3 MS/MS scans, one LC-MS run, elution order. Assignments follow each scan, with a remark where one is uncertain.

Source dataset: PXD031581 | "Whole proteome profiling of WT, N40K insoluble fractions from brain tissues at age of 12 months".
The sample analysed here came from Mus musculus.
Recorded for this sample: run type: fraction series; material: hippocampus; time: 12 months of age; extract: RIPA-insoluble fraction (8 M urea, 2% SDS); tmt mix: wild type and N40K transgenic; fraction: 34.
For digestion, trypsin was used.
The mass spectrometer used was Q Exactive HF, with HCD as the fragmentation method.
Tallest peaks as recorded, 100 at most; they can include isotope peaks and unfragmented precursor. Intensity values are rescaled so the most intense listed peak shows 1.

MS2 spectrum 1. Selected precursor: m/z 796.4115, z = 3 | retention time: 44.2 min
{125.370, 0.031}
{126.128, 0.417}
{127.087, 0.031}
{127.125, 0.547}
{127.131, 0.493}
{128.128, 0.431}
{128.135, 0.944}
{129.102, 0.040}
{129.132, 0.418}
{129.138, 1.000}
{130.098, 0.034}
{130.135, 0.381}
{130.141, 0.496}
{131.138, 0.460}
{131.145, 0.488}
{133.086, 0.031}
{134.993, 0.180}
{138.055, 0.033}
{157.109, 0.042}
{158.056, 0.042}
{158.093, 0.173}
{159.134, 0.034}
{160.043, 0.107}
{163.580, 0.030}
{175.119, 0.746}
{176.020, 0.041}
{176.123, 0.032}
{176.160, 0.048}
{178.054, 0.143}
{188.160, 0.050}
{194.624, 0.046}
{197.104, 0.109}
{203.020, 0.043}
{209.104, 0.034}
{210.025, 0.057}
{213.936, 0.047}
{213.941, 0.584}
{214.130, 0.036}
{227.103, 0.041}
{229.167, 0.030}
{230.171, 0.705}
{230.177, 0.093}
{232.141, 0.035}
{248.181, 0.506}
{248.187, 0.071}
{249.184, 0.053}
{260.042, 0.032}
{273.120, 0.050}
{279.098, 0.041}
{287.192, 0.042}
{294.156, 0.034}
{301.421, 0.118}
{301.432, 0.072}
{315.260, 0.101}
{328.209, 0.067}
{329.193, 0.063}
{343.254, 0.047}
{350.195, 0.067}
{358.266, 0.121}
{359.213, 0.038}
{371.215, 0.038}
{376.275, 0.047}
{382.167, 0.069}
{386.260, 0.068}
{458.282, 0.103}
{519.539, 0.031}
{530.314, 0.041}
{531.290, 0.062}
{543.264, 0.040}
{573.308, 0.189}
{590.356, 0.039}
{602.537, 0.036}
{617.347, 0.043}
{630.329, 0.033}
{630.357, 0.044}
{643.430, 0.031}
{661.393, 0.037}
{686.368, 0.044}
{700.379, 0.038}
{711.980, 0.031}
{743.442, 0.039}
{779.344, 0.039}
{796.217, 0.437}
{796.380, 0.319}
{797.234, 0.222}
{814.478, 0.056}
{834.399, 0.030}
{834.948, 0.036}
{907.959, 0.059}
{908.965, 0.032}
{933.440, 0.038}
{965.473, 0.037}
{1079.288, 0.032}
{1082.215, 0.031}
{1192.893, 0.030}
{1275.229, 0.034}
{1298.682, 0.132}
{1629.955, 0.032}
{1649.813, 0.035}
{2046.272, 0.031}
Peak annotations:
129.138,reporter
128.135,reporter
175.119,y1
230.171,whole tag
127.125,reporter
130.141,reporter
127.131,reporter
131.145,reporter
131.138,reporter
128.128,reporter
129.132,reporter
126.128,reporter
130.135,reporter
573.308,b3
158.093,y1-NH3
1298.682,y12
458.282,b2
315.260,a1
531.290,y5
907.959,y17^2
814.478,y8
273.120,y2-NH3
343.254,b1
630.357,y6
157.109,y1-H2O
743.442,y7
933.440,b7
965.473,y18^2
630.329,b4
176.123,y1 iso1
Candidate: (tmt)-IDDGTSDRPYSHALVAGIDR - 99%

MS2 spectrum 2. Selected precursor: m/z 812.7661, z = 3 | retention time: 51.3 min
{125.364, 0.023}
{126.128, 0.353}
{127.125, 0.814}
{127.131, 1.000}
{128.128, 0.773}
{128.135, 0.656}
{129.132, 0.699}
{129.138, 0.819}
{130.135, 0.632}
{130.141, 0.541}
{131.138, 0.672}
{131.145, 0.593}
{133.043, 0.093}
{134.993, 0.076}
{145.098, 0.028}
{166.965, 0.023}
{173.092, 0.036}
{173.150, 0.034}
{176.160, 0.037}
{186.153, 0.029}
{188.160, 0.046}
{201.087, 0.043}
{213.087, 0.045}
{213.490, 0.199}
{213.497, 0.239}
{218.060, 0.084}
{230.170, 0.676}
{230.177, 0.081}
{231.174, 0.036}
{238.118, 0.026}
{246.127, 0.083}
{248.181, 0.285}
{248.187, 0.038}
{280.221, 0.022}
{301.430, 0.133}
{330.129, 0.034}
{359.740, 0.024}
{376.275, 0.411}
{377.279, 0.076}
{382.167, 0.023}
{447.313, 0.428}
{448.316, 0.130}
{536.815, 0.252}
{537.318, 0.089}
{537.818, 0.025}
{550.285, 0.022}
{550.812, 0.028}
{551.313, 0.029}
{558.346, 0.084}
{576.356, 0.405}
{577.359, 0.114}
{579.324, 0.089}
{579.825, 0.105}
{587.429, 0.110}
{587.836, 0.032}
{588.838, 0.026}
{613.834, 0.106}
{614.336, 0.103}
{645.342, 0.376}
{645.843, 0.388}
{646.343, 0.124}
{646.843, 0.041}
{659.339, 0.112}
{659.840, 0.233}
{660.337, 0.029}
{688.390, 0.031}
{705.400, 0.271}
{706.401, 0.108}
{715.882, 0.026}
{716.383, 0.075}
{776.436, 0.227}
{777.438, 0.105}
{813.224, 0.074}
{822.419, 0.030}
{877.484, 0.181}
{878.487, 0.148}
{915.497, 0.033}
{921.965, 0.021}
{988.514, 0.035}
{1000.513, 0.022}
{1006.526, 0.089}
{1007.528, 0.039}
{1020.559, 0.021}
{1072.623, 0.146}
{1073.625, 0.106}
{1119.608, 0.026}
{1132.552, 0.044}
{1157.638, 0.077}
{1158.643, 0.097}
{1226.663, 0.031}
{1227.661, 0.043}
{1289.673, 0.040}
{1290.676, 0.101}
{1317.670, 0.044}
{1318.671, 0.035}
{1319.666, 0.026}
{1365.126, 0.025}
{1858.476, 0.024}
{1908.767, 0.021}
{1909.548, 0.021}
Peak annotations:
127.131,reporter
129.138,reporter
127.125,reporter
128.128,reporter
129.132,reporter
230.170,whole tag
131.138,reporter
128.135,reporter
130.135,reporter
131.145,reporter
130.141,reporter
447.313,y2
376.275,y1
576.356,y3
126.128,reporter
705.400,y4
776.436,y5
877.484,y6
878.487,y6 iso1
448.316,y2 iso1
577.359,y3 iso1
659.339,b8^2
587.429,b1
706.401,y4 iso1
579.825,b7^2 iso1
777.438,y5 iso1
1158.643,b7 iso1
133.043,imm. C(cam)
579.324,b7^2
1006.526,y7
558.346,y3-H2O
1157.638,b7
377.279,y1 iso1
1317.670,b8
1289.673,a8
1007.528,y7 iso1
231.174,whole tag iso1
1318.671,b8 iso1
988.514,y7-H2O
330.129,AEE internal
822.419,b11-NH3^2
551.313,b6^2 iso1
550.812,b6^2
715.882,b9^2
1119.608,y8
1319.666,b8 iso2
359.740,b2^2
921.965,b13-H2O^2
Candidate: (tmt)-K(tmt)MED(-h2o)GVGC(cam)LETAEEAK(tmt) - 75%; alternatively (tmt)-K(tmt)ME(-h2o)DGVGC(cam)LETAEEAK(tmt) - 15%
The fragments leave the site open.

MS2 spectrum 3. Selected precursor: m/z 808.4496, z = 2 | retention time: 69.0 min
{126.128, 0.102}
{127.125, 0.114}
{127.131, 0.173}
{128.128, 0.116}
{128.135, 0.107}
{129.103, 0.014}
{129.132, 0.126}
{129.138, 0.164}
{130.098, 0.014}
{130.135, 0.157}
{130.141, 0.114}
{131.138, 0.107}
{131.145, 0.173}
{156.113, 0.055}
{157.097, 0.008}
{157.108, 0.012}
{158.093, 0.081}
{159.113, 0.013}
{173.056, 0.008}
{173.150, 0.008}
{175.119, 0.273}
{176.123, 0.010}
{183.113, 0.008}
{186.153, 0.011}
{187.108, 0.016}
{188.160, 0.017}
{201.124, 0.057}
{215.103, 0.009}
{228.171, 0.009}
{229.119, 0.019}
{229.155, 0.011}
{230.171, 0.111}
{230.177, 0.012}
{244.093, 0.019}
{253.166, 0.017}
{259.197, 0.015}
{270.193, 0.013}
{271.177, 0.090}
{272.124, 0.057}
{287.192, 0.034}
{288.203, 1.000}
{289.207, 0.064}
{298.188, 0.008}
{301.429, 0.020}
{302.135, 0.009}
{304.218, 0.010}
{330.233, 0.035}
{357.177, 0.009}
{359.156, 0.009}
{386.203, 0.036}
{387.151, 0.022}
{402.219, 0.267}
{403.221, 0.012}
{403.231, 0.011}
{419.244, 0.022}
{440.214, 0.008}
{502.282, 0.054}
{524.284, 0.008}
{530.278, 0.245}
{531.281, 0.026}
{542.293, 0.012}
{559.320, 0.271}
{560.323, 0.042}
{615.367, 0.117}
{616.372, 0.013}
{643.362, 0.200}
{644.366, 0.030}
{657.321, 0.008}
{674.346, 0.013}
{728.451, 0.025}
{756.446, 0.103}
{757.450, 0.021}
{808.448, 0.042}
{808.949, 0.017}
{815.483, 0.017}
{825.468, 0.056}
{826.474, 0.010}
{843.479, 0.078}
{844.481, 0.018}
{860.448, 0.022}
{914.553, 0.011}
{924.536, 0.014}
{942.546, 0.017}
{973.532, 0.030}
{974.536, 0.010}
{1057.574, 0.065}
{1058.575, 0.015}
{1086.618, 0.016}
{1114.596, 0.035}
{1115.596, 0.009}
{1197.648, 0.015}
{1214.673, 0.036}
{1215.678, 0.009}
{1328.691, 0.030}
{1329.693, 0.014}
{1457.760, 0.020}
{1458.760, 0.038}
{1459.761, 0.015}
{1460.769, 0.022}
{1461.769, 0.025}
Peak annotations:
288.203,y2
175.119,y1
559.320,y5
402.219,b2
530.278,b3
643.362,b4
131.145,reporter
127.131,reporter
129.138,reporter
130.135,reporter
129.132,reporter
615.367,a4
128.128,reporter
127.125,reporter
130.141,reporter
230.171,whole tag
131.138,reporter
128.135,reporter
756.446,b5
126.128,reporter
271.177,y2-NH3
158.093,y1-NH3
843.479,b6
1057.574,b8
289.207,y2 iso1
201.124,LS internal
272.124,VN(deam)G internal
825.468,b6-H2O
502.282,a3
808.448,precursor^2
560.323,y5 iso1
1214.673,y11
386.203,y3-NH3
1114.596,b9
287.192,b1
1328.691,b11
644.366,b4 iso1
973.532,y9
531.281,b3 iso1
728.451,a5
860.448,y8
387.151,N(deam)GVD internal
757.450,b5 iso1
229.119,DL internal
244.093,DQ internal
844.481,b6 iso1
942.546,b7
815.483,a6
808.949,precursor^2 iso1
1086.618,y10
187.108,SV internal
1058.575,b8 iso1
259.197,a1
1197.648,y11-NH3
924.536,b7-H2O
1329.693,b11 iso1
129.103,GV-CO internal
674.346,y6
270.193,y2-H2O
159.113,SV-CO internal
616.372,a4 iso1
542.293,y5-NH3
403.221,b2 iso1
157.108,y1-H2O
403.231,y3
914.553,a7
826.474,b6-H2O iso1
974.536,y9 iso1
176.123,y1 iso1
357.177,DQI internal
1215.678,y11 iso1
302.135,SVN(deam) internal
215.103,VN(deam) internal
359.156,SVN(deam)G internal
1115.596,b9 iso1
157.097,GV internal
183.113,LS-H2O internal
173.056,N(deam)G internal
657.321,y6-NH3
Candidate: (tmt)-GDQILSVN(deam)GVDLR - 99%